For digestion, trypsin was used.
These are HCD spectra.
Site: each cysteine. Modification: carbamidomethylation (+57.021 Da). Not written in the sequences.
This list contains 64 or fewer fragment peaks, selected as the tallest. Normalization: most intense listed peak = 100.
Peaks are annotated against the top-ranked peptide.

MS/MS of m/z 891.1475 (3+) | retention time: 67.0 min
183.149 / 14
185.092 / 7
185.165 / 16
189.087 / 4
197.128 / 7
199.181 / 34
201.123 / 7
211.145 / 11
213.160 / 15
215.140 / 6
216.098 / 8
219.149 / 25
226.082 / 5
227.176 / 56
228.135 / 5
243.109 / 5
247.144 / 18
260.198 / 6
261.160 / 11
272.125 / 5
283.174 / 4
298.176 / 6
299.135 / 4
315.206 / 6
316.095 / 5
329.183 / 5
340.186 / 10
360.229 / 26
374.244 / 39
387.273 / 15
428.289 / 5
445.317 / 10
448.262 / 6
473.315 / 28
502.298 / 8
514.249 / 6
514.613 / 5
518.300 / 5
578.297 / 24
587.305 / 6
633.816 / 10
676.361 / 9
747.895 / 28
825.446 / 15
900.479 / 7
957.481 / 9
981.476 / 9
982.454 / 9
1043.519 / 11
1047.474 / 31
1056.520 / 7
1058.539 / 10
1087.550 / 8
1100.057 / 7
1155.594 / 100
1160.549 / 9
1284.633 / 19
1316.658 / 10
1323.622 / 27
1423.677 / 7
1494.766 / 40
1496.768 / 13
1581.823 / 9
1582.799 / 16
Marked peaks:
  387.273 y3
  502.298 y4
  900.479 y7
  957.481 y8
  1058.539 y9
  1155.594 y10
  578.297 y10^2
  1284.633 y11
  1494.766 y13
  747.895 y13^2
  1581.823 y14
  1043.519 y19^2
  1100.057 y20^2
  227.176 b2
  374.244 b3
  473.315 b4
  633.816 y11-H2O^2
  199.181 a2
  445.317 a4
  183.149 internal PI-CO
  185.092 internal SP
  185.165 internal VL-CO
  189.087 internal TS
  201.123 internal LS
  211.145 internal PI
  213.160 internal VL
  216.098 internal SQ
  219.149 internal FV-CO
  247.144 internal FV
  261.160 internal IF
  272.125 internal SSP
  298.176 internal SPI
  329.183 internal LSQ
  340.186 internal PIE
  360.229 internal IFV
Ranked matches:
  IIFVLSQTTSSPIEPTGNHFDVLR - 0.99
Chemical formula: C121H191N31O37; Precursor mass error: +7.1 ppm; Backbone bonds with an ion: 13 of 23; Measured neutral mass: 2670.421 Da